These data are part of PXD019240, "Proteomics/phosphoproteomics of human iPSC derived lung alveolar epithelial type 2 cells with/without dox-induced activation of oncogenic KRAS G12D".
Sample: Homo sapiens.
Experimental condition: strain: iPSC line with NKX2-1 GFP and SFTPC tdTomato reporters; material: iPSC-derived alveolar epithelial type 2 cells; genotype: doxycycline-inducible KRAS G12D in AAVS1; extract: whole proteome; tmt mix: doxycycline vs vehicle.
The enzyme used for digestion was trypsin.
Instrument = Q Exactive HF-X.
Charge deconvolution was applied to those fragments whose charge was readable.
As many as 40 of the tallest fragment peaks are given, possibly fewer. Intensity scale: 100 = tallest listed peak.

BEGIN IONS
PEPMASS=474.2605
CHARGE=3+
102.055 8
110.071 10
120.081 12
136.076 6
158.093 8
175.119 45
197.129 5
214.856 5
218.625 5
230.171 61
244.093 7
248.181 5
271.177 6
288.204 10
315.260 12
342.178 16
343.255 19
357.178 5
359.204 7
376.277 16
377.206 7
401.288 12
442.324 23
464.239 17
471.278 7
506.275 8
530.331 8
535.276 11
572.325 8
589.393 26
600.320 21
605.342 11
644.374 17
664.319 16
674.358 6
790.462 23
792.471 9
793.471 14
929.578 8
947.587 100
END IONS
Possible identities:
1) (+229.16)-M(+15.99)SAEINEIIR (confidence 99%)
Chemical formula: C57[13C]4H106N15[15N]O20S; Theoretical neutral mass: 1419.7595 Da; Precursor error: +0.2 ppm; Intensity explained: 42%; Backbone bonds with an ion: 9 of 9; Protein match: Vinculin (VCL, P18206); Protein positions: 237-246; Protein's organism: Homo sapiens; Order taken from the database: none
Marked peaks: 102.055 immonium E; 158.093 y1-NH3; 175.119 y1; 230.171 whole tag; 271.177 y2-NH3; 288.204 y2; 357.178 internal EIN; 377.206 b1; 401.288 y3; 464.239 b2; 471.278 b3-CH4SO; 530.331 y4; 535.276 b3; 600.320 b4-CH4SO; 644.374 y5; 664.319 b4